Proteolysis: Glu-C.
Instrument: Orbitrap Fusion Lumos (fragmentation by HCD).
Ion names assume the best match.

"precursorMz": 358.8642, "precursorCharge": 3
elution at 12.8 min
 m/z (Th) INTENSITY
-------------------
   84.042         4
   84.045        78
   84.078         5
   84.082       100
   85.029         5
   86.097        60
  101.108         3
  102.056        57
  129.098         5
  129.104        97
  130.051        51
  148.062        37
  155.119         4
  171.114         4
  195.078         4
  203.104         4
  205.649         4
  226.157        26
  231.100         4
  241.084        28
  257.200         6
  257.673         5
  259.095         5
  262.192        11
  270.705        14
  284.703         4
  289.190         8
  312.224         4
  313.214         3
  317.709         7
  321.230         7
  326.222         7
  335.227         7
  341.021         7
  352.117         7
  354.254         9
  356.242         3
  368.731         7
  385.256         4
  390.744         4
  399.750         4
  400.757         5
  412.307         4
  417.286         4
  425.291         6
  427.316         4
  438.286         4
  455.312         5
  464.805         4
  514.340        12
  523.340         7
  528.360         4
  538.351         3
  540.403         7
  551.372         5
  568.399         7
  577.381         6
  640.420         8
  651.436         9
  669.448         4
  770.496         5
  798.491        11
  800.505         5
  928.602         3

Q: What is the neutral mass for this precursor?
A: The m/z less the proton mass (1.00728), all multiplied by 3, is 1073.571 Da.

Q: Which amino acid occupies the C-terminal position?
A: Glutamate, i.e. E.

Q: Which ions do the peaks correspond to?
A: 84.045 -> immonium E-18, 84.082 -> immonium K-17, 86.097 -> immonium L/I, 101.108 -> a1, 102.056 -> immonium E, 130.051 -> y1-18, 148.062 -> y1, 259.095 -> y2-18, 284.703 -> b5^2+, 326.222 -> b6-18^2+, 335.227 -> b6^2+, 356.242 -> b3, 390.744 -> b7-18^2+, 399.750 -> b7^2+, 427.316 -> a4, 438.286 -> b4-17, 455.312 -> b4, 540.403 -> a5, 551.372 -> b5-17, 568.399 -> b5, 651.436 -> b6-18, 669.448 -> b6, 770.496 -> a7, 798.491 -> b7

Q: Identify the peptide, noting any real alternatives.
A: KARVITEEE (prob. 99%)